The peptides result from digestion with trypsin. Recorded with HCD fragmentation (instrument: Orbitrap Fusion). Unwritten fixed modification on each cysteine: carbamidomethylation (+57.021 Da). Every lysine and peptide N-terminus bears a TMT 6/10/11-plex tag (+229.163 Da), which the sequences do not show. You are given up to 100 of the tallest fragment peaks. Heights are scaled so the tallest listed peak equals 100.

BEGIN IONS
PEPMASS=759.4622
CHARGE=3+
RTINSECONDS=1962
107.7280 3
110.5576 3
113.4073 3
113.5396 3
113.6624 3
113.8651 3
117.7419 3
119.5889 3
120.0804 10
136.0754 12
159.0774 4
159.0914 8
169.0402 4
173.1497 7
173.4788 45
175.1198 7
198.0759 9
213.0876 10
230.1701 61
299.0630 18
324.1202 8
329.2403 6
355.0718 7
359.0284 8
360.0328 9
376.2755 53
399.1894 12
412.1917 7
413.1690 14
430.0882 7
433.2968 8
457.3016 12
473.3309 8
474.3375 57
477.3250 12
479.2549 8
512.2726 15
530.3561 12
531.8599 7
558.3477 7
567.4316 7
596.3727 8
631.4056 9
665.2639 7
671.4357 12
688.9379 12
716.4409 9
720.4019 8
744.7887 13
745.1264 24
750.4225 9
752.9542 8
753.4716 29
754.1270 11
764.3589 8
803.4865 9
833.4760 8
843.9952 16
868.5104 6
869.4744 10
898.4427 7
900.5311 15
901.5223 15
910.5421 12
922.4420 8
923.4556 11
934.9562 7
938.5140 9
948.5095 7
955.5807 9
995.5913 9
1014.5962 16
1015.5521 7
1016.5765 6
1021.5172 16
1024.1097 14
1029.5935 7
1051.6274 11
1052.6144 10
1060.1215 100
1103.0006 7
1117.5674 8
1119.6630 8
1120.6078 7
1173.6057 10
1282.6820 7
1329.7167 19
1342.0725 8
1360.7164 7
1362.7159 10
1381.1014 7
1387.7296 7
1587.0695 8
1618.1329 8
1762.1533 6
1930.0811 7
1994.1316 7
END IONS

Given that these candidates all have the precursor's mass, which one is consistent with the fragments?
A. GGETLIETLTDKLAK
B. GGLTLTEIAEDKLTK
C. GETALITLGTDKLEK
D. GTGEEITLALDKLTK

Option: B; peptide: GGLTLTEIAEDKLTK.

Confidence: 0.99
Marked peaks: 230.1701 tag ion, 474.3375 y4++, 376.2755 y1, 753.4716 prec-H2O+++, 1329.7167 b11, 843.9952 b12++, 1014.5962 b8, 901.5223 b7, 900.5311 b13++, 671.4357 b5, 477.3250 y2, 457.3016 b3, 910.5421 y12++, 803.4865 y10++, 995.5913 y14++, 752.9542 y9++, 596.3727 y6++, 558.3477 b4, 531.8599 y5++